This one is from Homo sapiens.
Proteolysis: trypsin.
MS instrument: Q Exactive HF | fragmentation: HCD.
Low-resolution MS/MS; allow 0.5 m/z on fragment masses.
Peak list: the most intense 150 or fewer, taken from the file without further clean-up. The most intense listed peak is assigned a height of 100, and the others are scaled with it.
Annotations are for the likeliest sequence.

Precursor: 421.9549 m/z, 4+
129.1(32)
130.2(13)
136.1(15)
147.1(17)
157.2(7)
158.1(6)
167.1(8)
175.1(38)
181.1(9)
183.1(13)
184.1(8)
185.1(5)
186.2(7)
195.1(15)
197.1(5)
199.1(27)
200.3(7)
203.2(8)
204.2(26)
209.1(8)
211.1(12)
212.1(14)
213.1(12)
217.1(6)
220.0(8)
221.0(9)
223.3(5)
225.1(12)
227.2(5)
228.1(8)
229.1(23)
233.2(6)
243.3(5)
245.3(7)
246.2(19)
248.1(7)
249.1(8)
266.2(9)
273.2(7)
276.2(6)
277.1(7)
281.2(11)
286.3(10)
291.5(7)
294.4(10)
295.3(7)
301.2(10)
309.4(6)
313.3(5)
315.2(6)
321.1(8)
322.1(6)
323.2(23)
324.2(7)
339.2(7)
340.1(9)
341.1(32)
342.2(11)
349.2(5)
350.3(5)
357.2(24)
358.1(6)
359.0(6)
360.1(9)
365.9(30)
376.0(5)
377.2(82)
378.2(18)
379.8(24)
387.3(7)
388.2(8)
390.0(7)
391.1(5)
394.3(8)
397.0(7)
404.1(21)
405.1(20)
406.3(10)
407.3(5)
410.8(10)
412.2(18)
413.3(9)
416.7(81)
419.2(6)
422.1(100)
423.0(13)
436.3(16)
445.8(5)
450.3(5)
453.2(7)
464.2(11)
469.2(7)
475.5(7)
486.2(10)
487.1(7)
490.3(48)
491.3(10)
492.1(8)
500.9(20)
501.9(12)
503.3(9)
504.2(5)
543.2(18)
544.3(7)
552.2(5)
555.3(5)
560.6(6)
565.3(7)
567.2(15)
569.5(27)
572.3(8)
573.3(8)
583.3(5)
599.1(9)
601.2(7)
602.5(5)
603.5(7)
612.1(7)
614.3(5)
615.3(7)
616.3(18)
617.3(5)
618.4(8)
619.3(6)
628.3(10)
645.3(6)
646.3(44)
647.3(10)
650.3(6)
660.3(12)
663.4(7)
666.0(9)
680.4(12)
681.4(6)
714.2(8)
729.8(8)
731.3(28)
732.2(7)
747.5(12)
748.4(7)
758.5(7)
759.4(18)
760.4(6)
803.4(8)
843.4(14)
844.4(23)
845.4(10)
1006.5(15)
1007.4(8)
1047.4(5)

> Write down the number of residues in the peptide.
The peptide is 14 residues long.

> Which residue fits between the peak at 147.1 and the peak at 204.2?
The gap is 57.1, which matches glycine (G), residue mass 57.0.

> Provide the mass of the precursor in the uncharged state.
Take the m/z, subtract 1.00728, multiply what remains by 4, and you get 1683.790 Da.

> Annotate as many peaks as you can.
y1-H2O (129.1) | imm(Y) (136.1) | y1 (147.1) | y2-H2O (186.2) | a2 (199.1) | y2 (204.2) | b2 (227.2) | b3-H2O or y3-H2O (323.2) | y3 or b3 (341.1) | y4 (412.2) | b8 2+ (503.3) | y5 (543.2) | y5 M+1 (544.3) | y6 (680.4) | y6 M+1 (681.4) | y12 2+ (729.8) | y7 (843.4) | y8 (1006.5) | y8 M+1 (1007.4)

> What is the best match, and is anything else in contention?
LLNNSHYYHMAHGK
Confidence in the match: secure
Next best: none found

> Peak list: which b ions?
b2 and b8.

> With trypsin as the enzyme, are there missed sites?
Zero.

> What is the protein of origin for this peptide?
Dihydrolipoyl dehydrogenase, mitochondrial (DLD, P09622), residues 91 to 104.

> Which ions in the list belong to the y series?
y1, y2, y4, y5, y6, y7, y8 and y12.